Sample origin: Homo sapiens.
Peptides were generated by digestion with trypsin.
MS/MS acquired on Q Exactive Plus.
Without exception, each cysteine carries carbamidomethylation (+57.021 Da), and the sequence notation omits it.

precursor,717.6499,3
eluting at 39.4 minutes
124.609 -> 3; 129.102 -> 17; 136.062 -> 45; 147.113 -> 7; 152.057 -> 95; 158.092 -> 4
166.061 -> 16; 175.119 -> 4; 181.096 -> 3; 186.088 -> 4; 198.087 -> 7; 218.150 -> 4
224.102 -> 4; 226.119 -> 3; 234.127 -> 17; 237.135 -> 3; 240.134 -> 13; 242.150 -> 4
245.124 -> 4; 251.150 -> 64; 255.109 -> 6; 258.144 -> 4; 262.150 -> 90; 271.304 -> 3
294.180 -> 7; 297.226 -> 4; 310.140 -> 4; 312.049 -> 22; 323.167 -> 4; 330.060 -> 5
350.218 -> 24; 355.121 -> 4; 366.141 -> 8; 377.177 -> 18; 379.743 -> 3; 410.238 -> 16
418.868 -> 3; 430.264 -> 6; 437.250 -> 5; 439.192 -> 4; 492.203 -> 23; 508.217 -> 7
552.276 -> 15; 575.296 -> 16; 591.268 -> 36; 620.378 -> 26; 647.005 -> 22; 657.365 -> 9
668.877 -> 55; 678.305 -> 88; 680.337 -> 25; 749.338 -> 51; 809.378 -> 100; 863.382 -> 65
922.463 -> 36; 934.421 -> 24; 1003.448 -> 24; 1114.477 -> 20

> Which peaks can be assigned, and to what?
158.092 [y1-NH3+]; 175.119 [y1+]; 186.088 [internal-AN]; 237.135 [internal-HV]; 240.134 [internal-ASV-H2O]; 242.150 [internal-LQ]; 245.124 [y2-NH3+]; 251.150 [b2+]; 258.144 [internal-ASV]; 262.150 [y2+]; 350.218 [b3+]; 377.177 [y3+]; 437.250 [b4+]; 439.192 [internal-HVSD]; 492.203 [y4+]; 552.276 [b5+]; 591.268 [y5+]; 678.305 [y6+]; 680.337 [b6+]; 749.338 [y7+]; 809.378 [b7+]; 863.382 [y8+]; 922.463 [b8+]; 934.421 [y9+]; 1003.448 [y10-H3PO4+]

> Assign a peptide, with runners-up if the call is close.
IHVSDQELQS(+79.97)ANASVDDSR
Estimated confidence: 0.99

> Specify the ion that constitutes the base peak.
Peak at m/z 809.378, assigned b7+: the first 7 residues (IHVSDQE), charge 1+.